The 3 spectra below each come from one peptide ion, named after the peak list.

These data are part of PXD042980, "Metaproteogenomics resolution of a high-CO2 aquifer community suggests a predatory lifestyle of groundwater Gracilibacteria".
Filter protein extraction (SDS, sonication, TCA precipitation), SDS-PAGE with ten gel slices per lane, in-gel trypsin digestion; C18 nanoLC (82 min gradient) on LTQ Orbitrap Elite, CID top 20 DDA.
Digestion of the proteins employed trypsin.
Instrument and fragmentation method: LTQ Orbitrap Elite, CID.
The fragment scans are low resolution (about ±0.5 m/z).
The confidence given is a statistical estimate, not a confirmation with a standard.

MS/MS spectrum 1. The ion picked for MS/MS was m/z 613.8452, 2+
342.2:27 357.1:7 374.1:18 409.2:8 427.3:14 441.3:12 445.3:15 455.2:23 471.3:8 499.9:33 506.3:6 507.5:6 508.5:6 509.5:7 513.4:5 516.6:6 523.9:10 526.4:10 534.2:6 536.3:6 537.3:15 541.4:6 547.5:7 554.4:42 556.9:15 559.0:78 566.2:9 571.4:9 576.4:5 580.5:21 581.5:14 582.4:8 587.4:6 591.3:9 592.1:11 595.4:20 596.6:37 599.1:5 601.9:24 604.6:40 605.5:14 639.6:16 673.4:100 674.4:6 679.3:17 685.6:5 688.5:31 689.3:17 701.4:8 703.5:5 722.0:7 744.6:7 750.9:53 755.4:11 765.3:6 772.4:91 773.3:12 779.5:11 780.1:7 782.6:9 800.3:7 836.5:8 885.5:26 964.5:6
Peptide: IDLLVNNAQAR (high)
Modified residues: none | Calculated mass: 1225.6779 Da | Precursor mass error: -1.7 ppm
Annotated peaks: 673.4 [y6], 772.4 [y7], 554.4 [b5], 604.6 [precursor-H2O++], 499.9 [y9++], 342.2 [b3], 885.5 [y8], 455.2 [b4], 374.1 [y3], 445.3 [y4], 427.3 [a4 or y4-H2O], 773.3 [y7 M+1], 755.4 [y7-NH3], 836.5 [b8-NH3], 357.1 [y3-NH3], 964.5 [b9-NH3], 674.4 [y6 M+1], 765.3 [b7-NH3], 536.3 [b5-H2O]

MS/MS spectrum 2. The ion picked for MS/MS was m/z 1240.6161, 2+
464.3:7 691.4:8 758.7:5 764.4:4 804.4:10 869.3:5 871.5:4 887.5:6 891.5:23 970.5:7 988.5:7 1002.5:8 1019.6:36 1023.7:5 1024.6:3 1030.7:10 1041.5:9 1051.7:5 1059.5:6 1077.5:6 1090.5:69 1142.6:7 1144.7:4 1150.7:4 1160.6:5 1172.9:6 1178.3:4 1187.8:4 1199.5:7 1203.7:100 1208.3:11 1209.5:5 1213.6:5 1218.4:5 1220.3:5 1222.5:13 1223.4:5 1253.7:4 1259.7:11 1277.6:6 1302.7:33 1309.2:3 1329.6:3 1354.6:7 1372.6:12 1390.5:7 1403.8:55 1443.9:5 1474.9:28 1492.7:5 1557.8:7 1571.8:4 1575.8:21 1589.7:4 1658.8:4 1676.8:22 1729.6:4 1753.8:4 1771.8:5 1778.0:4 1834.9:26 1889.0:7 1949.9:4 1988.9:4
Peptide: TSDVAGDGTTTATVLAQSIVQEGMK (high)
Modified residues: none | Calculated mass: 2479.2112 Da | Precursor mass error: +2.6 ppm
Annotated peaks: 1203.7 [y11], 1090.5 [y10], 1403.8 [y13], 1019.6 [y9], 1302.7 [y12], 1474.9 [y14], 1834.9 [y18], 891.5 [y8], 1676.8 [b18 or y16], 1575.8 [y15], 1372.6 [b15-H2O], 1259.7 [b14-H2O], 804.4 [y7 or b9], 1030.7 [y21-H2O++], 1002.5 [y9-NH3], 691.4 [y6], 1889.0 [b20], 464.3 [y4], 1390.5 [b15], 1557.8 [y15-H2O], 988.5 [b11-H2O], 1077.5 [b12], 887.5 [b10-H2O], 1277.6 [b14], 1059.5 [b12-H2O], 1160.6 [b13-H2O], 1771.8 [b19-H2O], 1443.9 [b16-H2O], 1778.0 [y17], 1571.8 [b17-H2O], 1589.7 [b17], 1949.9 [y19]

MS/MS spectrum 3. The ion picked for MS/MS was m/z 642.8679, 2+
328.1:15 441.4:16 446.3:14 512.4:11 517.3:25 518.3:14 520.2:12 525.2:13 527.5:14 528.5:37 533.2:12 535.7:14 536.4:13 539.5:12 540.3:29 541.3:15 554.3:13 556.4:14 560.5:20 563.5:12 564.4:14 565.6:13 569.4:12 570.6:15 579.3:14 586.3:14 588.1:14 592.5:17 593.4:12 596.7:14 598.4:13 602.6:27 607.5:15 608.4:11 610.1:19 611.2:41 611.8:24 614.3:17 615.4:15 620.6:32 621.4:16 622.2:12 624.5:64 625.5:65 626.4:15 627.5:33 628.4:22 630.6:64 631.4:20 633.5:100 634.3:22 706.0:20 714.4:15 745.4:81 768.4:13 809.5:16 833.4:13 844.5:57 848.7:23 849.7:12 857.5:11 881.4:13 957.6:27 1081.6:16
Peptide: IDVLVNNAGITR (fairly high)
Modified residues: none | Calculated mass: 1283.7197 Da | Precursor mass error: +1.2 ppm
Annotated peaks: 633.5 [precursor-H2O++], 745.4 [y7], 844.5 [y8], 540.3 [b5], 957.6 [y9], 517.3 [y5], 614.3 [y6-NH3], 441.4 [b4], 328.1 [b3], 586.3 [y11++], 446.3 [y4], 768.4 [b7], 512.4 [a5]